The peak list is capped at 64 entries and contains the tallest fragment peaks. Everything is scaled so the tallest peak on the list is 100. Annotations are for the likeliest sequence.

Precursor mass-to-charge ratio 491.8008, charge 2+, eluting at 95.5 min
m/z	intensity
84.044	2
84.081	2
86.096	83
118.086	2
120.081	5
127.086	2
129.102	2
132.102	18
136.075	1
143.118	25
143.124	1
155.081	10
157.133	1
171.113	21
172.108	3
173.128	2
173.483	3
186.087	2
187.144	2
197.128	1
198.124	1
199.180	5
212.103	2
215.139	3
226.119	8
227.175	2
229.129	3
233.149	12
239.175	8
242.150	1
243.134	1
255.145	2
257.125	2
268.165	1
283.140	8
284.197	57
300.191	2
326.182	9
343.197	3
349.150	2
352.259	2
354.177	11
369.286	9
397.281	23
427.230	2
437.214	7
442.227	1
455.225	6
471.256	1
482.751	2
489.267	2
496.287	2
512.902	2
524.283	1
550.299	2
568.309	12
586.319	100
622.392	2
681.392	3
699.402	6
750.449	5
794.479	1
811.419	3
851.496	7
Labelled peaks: 132.102 y1 +L, 233.149 y2 +T, 489.267 y6, 586.319 y7 +P, 699.402 y8 +L, 171.113 b2 +GL, 284.197 b3 +L, 397.281 b4 +L, 622.392 b7 +PGA, 750.449 b9 +GA, 851.496 b10 +T, 215.139 y2-H2O, 343.197 y4-H2O, 471.256 y6-H2O, 568.309 y7-H2O, 681.392 y8-H2O, 794.479 y9-H2O, 143.118 a2, 369.286 a4, 127.086 int(PG-CO), 155.081 int(PG), 186.087 int(GAG), 199.180 int(LL-CO), 226.119 int(PGA), 227.175 int(LL), 257.125 int(GAGA), 268.165 int(LPG), 283.140 int(PGAG), 354.177 int(PGAGA), 455.225 int(PGAGAT), 86.096 Imm-L/I
Sequence: GLLLPGAGATL
Assignment confidence: almost certain, 99%
Also possible: nothing close
Modified residues: none
Calculated monoisotopic mass: 981.5859 Da
Error: +1.2 ppm
Bond coverage: 7 of 10
Protein match: Protocadherin-16 (DCHS1, Q96JQ0)
Position in protein: 3096-3106
Measured neutral mass: 981.587 Da
Order not fixed by the main ion series: G1-L2, G6-A7, G8-A9

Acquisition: Origin (species): Homo sapiens. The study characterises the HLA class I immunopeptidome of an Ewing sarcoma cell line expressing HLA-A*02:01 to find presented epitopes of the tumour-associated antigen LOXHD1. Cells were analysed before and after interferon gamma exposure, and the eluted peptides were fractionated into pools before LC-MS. The peptides were measured without protease digestion. MS/MS on Orbitrap Fusion, fragmentation by HCD.